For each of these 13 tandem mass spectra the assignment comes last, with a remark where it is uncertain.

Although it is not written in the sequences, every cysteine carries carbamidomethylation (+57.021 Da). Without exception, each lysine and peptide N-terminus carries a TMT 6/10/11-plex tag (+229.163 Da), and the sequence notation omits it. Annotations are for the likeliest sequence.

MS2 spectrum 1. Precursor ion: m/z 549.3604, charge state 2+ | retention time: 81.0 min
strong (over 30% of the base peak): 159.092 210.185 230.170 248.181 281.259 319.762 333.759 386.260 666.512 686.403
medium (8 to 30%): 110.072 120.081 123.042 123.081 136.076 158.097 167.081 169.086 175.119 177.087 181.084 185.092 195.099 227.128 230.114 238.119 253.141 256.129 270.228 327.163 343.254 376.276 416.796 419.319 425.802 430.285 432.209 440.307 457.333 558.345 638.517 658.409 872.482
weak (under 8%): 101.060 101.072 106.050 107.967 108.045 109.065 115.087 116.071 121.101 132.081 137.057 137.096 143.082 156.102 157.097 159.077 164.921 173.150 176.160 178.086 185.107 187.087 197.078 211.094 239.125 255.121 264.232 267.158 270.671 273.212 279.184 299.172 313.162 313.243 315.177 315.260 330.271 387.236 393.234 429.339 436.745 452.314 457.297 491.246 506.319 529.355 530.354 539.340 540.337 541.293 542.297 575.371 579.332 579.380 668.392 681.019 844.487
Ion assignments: no ion series assigned
Peptide: no peptide assigned

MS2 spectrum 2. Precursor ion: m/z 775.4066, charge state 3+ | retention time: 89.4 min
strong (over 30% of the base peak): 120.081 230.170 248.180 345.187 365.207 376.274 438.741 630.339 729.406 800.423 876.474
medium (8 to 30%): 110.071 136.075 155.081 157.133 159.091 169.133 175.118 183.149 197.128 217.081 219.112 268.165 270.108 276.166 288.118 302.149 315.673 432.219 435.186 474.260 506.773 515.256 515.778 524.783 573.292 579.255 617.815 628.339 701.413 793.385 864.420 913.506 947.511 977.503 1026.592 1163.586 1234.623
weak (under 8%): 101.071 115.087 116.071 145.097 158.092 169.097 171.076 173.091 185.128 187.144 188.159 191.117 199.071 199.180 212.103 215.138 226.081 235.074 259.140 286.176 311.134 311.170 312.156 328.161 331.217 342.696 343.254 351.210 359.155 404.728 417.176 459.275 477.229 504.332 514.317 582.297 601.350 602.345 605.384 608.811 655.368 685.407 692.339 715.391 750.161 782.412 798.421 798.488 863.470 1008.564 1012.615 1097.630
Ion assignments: no ion series assigned
Peptide: unassigned

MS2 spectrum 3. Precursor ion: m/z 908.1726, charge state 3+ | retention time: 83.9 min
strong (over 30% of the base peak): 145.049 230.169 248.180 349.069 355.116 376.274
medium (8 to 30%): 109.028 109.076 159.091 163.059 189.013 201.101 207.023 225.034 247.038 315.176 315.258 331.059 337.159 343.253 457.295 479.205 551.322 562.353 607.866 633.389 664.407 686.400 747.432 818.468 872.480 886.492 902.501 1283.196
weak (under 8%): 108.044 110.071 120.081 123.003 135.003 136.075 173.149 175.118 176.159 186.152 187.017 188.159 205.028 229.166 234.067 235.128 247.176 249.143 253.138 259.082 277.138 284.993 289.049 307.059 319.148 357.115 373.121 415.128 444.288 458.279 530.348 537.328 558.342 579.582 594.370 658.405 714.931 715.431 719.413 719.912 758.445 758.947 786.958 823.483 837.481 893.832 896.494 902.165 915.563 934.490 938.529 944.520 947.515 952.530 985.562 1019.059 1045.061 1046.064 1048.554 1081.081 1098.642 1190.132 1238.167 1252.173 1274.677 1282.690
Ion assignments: no ion series assigned
Peptide: unassigned

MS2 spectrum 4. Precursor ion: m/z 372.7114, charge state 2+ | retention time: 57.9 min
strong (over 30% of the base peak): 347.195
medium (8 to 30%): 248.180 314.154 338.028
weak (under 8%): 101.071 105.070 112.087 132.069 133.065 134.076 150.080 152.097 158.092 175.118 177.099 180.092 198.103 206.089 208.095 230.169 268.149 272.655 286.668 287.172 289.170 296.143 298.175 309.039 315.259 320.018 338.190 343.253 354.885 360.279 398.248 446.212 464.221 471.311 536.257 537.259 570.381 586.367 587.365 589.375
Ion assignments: no ion series assigned
Peptide: none found

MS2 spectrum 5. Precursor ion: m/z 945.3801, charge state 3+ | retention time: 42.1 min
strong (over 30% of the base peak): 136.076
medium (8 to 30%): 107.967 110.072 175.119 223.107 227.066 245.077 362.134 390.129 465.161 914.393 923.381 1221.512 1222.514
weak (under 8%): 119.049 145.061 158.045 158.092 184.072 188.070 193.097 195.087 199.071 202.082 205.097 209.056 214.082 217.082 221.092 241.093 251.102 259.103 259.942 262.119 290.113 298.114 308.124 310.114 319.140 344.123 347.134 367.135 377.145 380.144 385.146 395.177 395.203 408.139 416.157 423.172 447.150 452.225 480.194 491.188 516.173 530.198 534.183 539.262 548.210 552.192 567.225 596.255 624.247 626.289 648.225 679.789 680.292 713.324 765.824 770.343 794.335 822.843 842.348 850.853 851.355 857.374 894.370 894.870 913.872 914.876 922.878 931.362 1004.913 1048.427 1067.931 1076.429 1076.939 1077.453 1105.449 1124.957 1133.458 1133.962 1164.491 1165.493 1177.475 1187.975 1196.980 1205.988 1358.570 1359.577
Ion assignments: no ion series assigned
Peptide: none found

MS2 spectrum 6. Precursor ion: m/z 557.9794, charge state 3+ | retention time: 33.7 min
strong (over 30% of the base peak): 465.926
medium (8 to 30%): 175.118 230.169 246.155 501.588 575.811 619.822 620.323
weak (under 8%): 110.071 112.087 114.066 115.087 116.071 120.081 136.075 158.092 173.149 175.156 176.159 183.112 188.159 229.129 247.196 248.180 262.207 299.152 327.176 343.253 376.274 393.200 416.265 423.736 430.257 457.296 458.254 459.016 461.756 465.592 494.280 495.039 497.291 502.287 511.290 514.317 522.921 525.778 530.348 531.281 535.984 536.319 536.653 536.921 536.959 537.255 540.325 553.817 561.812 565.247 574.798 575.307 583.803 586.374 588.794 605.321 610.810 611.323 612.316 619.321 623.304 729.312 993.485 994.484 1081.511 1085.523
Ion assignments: no ion series assigned
Peptide: no reliable match

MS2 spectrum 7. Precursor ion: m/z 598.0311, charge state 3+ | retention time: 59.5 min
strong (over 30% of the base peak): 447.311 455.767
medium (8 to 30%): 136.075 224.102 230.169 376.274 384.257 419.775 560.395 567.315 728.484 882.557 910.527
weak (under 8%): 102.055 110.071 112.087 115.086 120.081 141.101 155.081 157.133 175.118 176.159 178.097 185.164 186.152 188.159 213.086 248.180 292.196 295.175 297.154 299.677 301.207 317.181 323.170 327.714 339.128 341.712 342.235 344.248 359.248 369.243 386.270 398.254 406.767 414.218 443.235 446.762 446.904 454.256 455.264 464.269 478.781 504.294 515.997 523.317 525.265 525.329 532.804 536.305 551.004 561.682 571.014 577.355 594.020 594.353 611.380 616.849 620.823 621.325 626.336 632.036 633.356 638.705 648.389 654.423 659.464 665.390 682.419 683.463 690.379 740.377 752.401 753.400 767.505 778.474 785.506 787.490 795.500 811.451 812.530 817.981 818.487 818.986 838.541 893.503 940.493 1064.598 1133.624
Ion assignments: no ion series assigned
Peptide: no confident match

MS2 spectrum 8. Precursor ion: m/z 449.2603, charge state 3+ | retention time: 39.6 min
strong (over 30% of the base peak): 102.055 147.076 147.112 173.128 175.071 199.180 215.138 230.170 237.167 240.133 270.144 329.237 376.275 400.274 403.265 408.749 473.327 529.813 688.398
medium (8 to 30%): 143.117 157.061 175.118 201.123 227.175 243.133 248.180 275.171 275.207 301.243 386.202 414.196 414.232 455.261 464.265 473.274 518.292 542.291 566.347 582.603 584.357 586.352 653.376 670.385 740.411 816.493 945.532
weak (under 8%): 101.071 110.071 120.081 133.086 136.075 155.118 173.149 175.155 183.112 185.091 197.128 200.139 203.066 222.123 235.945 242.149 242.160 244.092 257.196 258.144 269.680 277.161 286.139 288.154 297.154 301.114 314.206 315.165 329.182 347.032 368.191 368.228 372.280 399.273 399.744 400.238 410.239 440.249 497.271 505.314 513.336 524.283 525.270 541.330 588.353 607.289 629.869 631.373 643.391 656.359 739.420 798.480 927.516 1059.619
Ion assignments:
376.275: y1
473.327: y2
237.167: y2²⁺
588.353: y3
329.237: b1
400.274: b2
584.357: b4
566.347: b4-H2O
653.376: b5-H2O
740.411: b6-H2O
301.243: a1
372.280: a2
230.170: whole tag
Peptide: VAPSSSDPK [more likely than not]

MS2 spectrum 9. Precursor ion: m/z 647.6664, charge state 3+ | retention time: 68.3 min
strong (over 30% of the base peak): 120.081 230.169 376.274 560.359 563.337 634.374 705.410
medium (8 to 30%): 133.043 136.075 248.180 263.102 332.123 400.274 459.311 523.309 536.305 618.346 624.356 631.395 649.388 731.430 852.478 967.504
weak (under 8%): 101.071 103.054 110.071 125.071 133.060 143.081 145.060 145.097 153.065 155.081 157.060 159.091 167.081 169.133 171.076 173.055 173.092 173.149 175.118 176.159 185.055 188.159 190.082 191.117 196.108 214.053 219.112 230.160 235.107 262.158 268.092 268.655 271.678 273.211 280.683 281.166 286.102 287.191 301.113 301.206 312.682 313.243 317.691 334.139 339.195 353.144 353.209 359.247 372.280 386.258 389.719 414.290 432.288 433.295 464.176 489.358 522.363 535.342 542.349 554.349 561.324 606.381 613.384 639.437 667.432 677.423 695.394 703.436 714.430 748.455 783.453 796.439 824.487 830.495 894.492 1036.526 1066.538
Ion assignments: no ion series assigned
Peptide: not identified

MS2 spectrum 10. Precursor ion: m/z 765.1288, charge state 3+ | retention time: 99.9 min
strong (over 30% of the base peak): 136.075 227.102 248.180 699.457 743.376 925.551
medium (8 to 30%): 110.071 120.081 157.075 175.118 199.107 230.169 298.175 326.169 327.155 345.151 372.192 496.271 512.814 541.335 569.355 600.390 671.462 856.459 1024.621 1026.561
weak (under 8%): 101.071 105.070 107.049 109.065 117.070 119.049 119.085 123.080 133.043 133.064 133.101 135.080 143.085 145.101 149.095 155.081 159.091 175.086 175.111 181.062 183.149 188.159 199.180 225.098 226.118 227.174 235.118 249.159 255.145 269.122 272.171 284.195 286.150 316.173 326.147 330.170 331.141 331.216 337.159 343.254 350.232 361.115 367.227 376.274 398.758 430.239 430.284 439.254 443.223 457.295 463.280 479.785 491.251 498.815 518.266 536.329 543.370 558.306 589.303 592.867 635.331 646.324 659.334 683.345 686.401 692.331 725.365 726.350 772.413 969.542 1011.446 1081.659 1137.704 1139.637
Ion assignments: no ion series assigned
Peptide: unknown

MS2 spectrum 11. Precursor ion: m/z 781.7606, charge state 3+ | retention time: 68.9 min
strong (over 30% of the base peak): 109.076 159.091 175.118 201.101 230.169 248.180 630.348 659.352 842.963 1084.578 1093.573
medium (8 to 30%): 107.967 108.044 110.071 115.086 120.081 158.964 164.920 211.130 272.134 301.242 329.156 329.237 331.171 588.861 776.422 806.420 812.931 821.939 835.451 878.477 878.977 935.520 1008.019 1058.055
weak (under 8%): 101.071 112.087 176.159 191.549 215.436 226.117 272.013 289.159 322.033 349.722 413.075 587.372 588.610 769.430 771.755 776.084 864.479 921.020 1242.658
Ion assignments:
175.118: y1
289.159: y2
1084.578: y9
769.430: y13²⁺
842.963: y14²⁺
1008.019: y17²⁺
329.237: b1
659.352: b4
806.420: b5
630.348: b9²⁺
821.939: b13²⁺
878.477: b14²⁺
272.134: y2-NH3
1242.658: b9-NH3
812.931: b13-H2O²⁺
301.242: a1
776.084: precursor-NH3³⁺
226.117: int(PQ)
101.071: immonium Q
112.087: immonium R-NH3
120.081: immonium F
159.091: immonium W
230.169: whole tag
776.422: precursor-NH3³⁺ M+1
Peptide: VSQDFPSIRPQASLIWNR [highly likely]
Error: -4.2 ppm

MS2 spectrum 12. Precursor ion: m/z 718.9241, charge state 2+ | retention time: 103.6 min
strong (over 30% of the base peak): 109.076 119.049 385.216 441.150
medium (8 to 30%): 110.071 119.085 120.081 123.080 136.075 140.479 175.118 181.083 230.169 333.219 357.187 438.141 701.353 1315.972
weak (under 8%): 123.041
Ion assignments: no ion series assigned
Peptide: unknown

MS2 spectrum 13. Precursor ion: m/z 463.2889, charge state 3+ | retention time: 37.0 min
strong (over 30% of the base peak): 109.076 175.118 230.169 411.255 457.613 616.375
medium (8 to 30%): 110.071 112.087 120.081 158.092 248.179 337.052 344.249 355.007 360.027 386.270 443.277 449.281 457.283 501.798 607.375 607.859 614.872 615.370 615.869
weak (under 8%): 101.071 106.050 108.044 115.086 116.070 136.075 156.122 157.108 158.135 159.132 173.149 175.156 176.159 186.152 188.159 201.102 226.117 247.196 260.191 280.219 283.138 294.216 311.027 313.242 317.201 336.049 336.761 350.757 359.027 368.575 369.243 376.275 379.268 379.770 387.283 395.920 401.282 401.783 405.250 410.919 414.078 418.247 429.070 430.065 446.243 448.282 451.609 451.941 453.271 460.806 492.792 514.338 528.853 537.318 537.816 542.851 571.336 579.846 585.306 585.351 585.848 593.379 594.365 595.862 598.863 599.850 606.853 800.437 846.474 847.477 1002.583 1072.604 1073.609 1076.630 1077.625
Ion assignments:
175.118: y1
226.117: y3²⁺
453.271: y5²⁺
1002.583: y6
501.798: y6²⁺
386.270: b1
542.851: b5²⁺
607.375: b6²⁺
157.108: y1-H2O
158.092: y1-NH3
492.792: y6-H2O²⁺
460.806: b4-NH3²⁺
598.863: b6-NH3²⁺
457.283: precursor-H2O³⁺
457.613: precursor-NH3³⁺
112.087: immonium R-NH3
120.081: immonium F
230.169: whole tag
Peptide: RPPKFER [about even]

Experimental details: Source organism: Mus musculus. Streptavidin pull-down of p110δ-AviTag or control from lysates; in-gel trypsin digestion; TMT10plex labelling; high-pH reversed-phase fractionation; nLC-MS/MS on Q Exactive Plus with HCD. Sample details: material: CD4+ T cell blasts; extract: streptavidin affinity purification; mixed: p110δ-AviTag vs control pull-down, unstimulated vs TCR-stimulated. Enzyme used for proteolysis: trypsin. Precursors were fragmented using HCD; instrument: Q Exactive Plus.